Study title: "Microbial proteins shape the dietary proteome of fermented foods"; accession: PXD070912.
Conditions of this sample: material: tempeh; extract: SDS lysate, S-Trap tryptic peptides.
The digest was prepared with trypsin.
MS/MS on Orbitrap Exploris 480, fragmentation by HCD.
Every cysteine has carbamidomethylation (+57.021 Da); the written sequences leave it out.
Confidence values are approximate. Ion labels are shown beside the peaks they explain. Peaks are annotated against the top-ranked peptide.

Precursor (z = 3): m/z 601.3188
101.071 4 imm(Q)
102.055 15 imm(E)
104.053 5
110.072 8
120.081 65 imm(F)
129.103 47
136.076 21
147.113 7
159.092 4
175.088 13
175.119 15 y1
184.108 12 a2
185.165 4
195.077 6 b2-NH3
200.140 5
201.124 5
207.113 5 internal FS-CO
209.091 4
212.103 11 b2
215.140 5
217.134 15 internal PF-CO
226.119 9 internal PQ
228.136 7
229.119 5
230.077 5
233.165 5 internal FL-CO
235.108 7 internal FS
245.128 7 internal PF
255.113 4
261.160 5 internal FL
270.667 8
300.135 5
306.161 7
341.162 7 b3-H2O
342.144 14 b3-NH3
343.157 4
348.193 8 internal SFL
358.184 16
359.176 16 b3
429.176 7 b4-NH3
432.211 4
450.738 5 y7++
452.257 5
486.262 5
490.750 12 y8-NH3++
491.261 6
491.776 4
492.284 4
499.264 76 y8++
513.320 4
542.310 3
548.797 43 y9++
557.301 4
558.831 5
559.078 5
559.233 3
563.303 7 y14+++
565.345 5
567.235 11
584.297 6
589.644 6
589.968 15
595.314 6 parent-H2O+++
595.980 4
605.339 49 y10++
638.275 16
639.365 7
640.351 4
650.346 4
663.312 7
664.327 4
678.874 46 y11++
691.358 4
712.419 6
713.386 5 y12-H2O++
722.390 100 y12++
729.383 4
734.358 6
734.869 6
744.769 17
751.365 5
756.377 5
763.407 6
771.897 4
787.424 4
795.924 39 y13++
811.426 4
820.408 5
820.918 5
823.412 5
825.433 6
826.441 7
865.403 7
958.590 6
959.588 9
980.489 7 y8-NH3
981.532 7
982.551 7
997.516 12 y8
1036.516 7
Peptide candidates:
- NPFSFLVPPQESQRR 99%
PTMs: none; Monoisotopic mass: 1800.9271 Da; Precursor error: +4.1 ppm; Bonds covered: 9 of 14; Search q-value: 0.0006; Measured neutral mass: 1800.935 Da; Peptide ends: one end was not made by the enzyme